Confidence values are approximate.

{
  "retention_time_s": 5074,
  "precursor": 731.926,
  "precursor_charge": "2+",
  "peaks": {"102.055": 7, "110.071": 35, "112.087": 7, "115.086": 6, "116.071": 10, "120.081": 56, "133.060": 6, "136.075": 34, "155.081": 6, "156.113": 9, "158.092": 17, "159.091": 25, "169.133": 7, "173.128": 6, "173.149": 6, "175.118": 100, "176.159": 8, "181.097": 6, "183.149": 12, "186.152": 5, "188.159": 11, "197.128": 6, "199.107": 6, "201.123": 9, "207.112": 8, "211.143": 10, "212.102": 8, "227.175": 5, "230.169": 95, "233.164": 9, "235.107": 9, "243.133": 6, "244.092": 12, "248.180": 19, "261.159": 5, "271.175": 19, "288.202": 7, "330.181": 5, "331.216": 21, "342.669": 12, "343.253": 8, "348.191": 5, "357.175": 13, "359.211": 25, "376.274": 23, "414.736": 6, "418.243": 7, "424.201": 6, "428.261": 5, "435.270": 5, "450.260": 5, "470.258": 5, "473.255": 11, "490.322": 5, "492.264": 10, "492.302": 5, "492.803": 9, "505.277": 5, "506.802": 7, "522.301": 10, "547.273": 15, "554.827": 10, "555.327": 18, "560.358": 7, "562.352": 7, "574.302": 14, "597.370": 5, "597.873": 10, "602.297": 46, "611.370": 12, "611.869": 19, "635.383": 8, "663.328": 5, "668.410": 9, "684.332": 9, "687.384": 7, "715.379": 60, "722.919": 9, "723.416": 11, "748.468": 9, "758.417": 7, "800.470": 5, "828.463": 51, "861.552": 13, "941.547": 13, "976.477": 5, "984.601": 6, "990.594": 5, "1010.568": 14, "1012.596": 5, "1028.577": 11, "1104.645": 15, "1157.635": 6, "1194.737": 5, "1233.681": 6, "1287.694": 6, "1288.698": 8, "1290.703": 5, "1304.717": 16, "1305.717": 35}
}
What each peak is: 175.118 y1 | 288.202 y2 | 435.270 y3 | 522.301 y4 | 635.383 y5 | 748.468 y6 | 861.552 y7 | 990.594 y8 | 1104.645 y9 | 359.211 b1 | 473.255 b2 | 602.297 b3 | 715.379 b4 | 828.463 b5 | 941.547 b6 | 1028.577 b7 | 158.092 y1-NH3 | 271.175 y2-NH3 | 418.243 y3-NH3 | 505.277 y4-NH3 | 1010.568 b7-H2O | 1157.635 b8-H2O | 331.216 a1 | 574.302 a3 | 687.384 a4 | 800.470 a5 | 722.919 precursor-H2O(2+) | 723.416 precursor-NH3(2+) | 173.128 int IS-CO | 201.123 int IS | 207.112 int SF-CO | 227.175 int LI | 233.164 int FL-CO | 235.107 int SF | 243.133 int EL | 244.092 int NE | 261.159 int FL | 330.181 int ISF-H2O | 348.191 int ISF | 357.175 int NEL | 470.258 int NELI | 102.055 E immonium | 112.087 R-NH3 immonium | 120.081 F immonium | 230.169 intact tag
Sequence: [+229.1629]-ENELIISFLR (secure, 99%)
Modifications: a TMT 6/10/11-plex tag on the N-terminus; Formula: C64[13C]4H112N15[15N]O19; Explained intensity: 58%; Precursor neutral mass: 1461.837 Da; Order not shown by the fragments: none

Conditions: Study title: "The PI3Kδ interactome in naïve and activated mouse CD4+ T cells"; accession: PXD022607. The sample analysed here came from Mus musculus. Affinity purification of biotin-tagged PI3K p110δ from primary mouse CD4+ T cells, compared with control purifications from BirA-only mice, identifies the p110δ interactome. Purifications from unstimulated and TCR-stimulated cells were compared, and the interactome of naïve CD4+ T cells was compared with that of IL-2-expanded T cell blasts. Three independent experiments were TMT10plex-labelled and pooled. Recorded for this sample: material: CD4+ T cell blasts; extract: streptavidin affinity purification; mixed: p110δ-AviTag vs control pull-down, unstimulated vs TCR-stimulated. The enzyme used for digestion was trypsin. Setup: Q Exactive Plus, HCD.